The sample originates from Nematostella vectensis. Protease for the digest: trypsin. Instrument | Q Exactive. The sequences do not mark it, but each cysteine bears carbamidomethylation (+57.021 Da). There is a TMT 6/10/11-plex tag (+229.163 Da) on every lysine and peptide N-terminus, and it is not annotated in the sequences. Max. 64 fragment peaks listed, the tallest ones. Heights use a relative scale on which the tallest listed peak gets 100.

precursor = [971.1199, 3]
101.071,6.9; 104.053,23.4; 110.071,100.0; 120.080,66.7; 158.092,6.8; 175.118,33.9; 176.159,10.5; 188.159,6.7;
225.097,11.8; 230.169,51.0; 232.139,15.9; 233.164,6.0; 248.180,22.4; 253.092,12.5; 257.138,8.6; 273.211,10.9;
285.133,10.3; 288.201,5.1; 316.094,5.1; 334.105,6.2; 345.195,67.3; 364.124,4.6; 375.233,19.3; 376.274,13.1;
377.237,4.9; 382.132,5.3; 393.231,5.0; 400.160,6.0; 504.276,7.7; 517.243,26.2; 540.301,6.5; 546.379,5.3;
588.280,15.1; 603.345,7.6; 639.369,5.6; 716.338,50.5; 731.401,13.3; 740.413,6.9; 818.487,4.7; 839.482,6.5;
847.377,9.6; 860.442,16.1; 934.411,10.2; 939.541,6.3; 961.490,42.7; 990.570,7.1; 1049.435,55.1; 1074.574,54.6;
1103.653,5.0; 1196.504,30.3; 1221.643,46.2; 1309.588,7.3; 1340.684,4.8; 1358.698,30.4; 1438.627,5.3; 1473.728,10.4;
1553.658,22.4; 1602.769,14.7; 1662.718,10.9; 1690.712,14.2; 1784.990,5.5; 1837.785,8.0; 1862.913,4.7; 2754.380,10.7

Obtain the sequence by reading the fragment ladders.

A precursor at m/z 971.1199 with charge 3+ means a neutral mass of 2910.338 Da.

From the C-terminus, the y series, with water plus one proton (19.018) as its origin:
y1 175.118: +156.100 = R
y2 288.201: +113.083 = L/I
y3 375.233: +87.032 = S
y4 504.276: +129.043 = E
y5 603.345: +99.069 = V
y6 731.401: +128.056 = Q
y7 860.442: +129.041 = E
y8 961.490: +101.048 = T
y9 1074.574: +113.084 = L/I
y10 1221.643: +147.069 = F
y11 1358.698: +137.055 = H
y12 1473.728: +115.030 = D
y13 1602.769: +129.041 = E
y15 1862.913: +260.144 = perhaps F + L/I (order unknown)
From the last y ion to the intact peptide (MH+): 1048.43 = a gap that this step does not resolve

From a start of one proton (1.007), the b ions read from the N-terminal end:
b1 345.195: +344.188 = tentatively D, after taking off the terminal +229.16
b3 517.243: +172.048 = perhaps D + G (order unknown)
b4 588.280: +71.037 = A
b5 716.338: +128.058 = Q
b6 847.377: +131.039 = M
b7 934.411: +87.034 = S
b8 1049.435: +115.024 = D
b9 1196.504: +147.069 = F
b10 1309.588: +113.084 = L/I
b11 1438.627: +129.039 = E
b12 1553.658: +115.031 = D
b13 1690.712: +137.054 = H
b14 1837.785: +147.073 = F

Sequence with mass gaps: {344.188}{172.048}AQMSDFLEDHFLTEQVESLR. L = Leu or Ile.

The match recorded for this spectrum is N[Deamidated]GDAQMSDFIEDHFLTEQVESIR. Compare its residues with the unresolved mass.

[TMT6plex]-N[Deamidated] weighs 344.190, for the gap of 344.188.
GD weighs 172.048, for the gap of 172.048.
Total: 2910.354 Da calculated, 2910.338 Da from the precursor.

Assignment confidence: 99%
Annotation:
101.071 → immonium Q
104.053 → immonium M
110.071 → immonium H
120.080 → immonium F
158.092 → y1-NH3
175.118 → y1
225.097 → int. DH-CO
230.169 → cleaved tag
253.092 → int. DH
257.138 → int. HF-CO
285.133 → int. HF
288.201 → y2
316.094 → int. MSD-H2O
334.105 → int. MSD
345.195 → b1
364.124 → int. EDH-H2O
375.233 → y3
382.132 → int. EDH
400.160 → int. DHF
504.276 → y4
517.243 → b3
588.280 → b4
603.345 → y5
716.338 → b5
731.401 → y6
847.377 → b6
860.442 → y7
934.411 → b7
961.490 → y8
1049.435 → b8
1074.574 → y9
1196.504 → b9
1221.643 → y10
1309.588 → b10
1340.684 → y11-H2O
1358.698 → y11
1438.627 → b11
1473.728 → y12
1553.658 → b12
1602.769 → y13
1662.718 → a13
1690.712 → b13
1837.785 → b14
1862.913 → y15